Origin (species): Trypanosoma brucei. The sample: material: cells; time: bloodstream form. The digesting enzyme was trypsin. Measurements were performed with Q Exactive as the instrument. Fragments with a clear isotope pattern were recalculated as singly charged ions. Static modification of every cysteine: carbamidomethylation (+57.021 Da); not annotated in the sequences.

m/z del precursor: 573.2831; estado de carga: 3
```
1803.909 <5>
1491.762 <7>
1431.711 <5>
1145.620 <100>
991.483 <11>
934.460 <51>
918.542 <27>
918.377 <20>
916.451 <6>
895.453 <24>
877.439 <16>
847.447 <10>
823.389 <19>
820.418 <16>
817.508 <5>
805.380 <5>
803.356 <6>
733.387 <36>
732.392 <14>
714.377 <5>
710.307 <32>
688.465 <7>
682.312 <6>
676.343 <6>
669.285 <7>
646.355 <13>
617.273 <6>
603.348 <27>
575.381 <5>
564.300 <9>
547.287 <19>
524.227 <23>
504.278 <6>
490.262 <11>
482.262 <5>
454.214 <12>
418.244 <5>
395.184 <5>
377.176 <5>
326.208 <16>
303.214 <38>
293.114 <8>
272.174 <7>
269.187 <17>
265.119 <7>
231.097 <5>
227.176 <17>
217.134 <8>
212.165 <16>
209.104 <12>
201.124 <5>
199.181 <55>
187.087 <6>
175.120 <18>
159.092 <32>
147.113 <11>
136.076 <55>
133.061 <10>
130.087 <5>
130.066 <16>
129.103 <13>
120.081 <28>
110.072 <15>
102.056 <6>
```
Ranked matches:
#1 HAWEWLYELNQTK, 99%
Formula: C81H112N20O22
Monoisotopic mass: 1716.8260 Da
Precursor error: +0.9 ppm
Bond coverage: 9 of 12
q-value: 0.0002
Organism: Trypanosoma brucei
Neutral mass: 1716.827 Da
Order taken from the database: H1-A2, N10-T12
Annotated peaks: Imm-Y at 136.076, b5 at 710.307, Imm-W at 159.092, y5 at 603.348, y7 at 895.453, b4 at 524.227, b6 at 823.389, y7-H2O at 877.439, Imm-H at 110.072, y6 at 732.392, y1-H2O at 129.103, b2 at 209.104, y4 at 490.262, y1 at 147.113, a5 at 682.312, Imm-E at 102.056, b6-H2O at 805.380, y1-NH3 at 130.087, b3 at 395.184, b3-H2O at 377.176, y6-H2O at 714.377